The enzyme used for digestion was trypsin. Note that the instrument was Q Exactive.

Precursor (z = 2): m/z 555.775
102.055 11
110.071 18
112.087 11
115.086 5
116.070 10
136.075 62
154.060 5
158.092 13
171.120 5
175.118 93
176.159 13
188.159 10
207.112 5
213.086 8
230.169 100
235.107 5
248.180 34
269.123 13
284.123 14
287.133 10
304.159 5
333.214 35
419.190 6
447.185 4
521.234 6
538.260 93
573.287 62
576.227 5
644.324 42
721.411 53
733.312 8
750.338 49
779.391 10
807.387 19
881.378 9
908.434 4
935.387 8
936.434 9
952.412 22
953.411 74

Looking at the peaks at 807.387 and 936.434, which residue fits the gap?
The gap is 129.047, which matches glutamate (E), residue mass 129.043.

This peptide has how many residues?
7 amino acid residues.

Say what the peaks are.
175.118: y1 +R
304.159: y2 +E
538.260: y4 +AY
750.338: y6 +PD
573.287: b3 +[TMT6plex]-MPD
644.324: b4 +A
807.387: b5 +Y
936.434: b6 +E
158.092: y1-NH3
287.133: y2-NH3
521.234: y4-NH3
733.312: y6-NH3
333.214: a1
779.391: a5
908.434: a6
207.112: internal AY-CO
213.086: internal PD
235.107: internal AY
284.123: internal PDA
447.185: internal PDAY
576.227: internal PDAYE
102.055: immonium E
112.087: immonium R-NH3
136.075: immonium Y
230.169: whole tag

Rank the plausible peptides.
  [TMT6plex]-MPDAYER (98%)